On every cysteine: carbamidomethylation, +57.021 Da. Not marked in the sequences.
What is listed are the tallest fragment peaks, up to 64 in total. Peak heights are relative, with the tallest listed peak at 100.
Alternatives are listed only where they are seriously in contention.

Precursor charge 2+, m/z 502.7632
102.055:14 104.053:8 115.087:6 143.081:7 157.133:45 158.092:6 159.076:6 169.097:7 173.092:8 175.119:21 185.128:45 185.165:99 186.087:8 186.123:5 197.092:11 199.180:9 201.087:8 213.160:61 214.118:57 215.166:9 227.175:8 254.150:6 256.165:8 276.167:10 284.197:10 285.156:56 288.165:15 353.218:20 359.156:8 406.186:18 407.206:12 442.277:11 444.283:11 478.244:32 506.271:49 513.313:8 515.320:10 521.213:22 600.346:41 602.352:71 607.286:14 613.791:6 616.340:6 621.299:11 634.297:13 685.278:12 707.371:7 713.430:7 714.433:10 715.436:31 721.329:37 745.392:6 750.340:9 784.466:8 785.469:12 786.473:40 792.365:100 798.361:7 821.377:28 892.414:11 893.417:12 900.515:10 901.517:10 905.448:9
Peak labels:
* 175.119 = y1
* 406.186 = y3
* 521.213 = y4
* 634.297 = y5
* 721.329 = y6
* 792.365 = y7
* 905.448 = y8
* 213.160 = b2
* 284.197 = b3
* 158.092 = y1-NH3
* 353.218 = b4-H2O
* 185.165 = a2
Possible identities:
1. VLASLDACR: very high, 99%
PTMs: only the fixed ones; Elemental formula: C41H73N13O14S; Theoretical neutral mass: 1003.5121 Da; Error: -0.2 ppm; Species: Escherichia coli

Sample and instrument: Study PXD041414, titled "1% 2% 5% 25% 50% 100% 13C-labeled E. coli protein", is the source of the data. The sample was obtained from Escherichia coli. Recorded for this sample: material: cells; medium: M9 minimal medium with glucose; extract: TCA-acetone protein extract, FASP tryptic digest; treatment: 13C-glucose labelling; dose: 5% 13C atom abundance. Enzymatic digestion was performed using trypsin. MS instrument: Orbitrap Fusion | fragmentation: HCD.